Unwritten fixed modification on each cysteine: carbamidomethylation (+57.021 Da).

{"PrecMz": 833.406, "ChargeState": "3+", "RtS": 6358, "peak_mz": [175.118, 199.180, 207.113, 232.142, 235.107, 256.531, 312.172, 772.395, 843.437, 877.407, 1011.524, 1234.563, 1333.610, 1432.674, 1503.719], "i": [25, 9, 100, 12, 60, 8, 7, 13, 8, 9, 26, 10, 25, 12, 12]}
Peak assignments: {"175.118": "y1", "207.113": "a2", "235.107": "b2", "312.172": "y2", "877.407": "y7", "1234.563": "y10", "1333.610": "y11", "1432.674": "y12", "1503.719": "y13"}
First choice: SFISGADFAVAVVDEIEQGNHHR
Conf.: 90%
Modified residues: none
Molecular formula: C109H164N32O36
Calculated mass: 2497.1986 Da
Explained intensity: 78%
Bond coverage: 8 of 22
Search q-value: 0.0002
Precursor neutral mass: 2497.196 Da

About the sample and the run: Biological source: Microbacterium sp. The protease used was trypsin. The mass spectrometer used for acquisition was Q Exactive HF.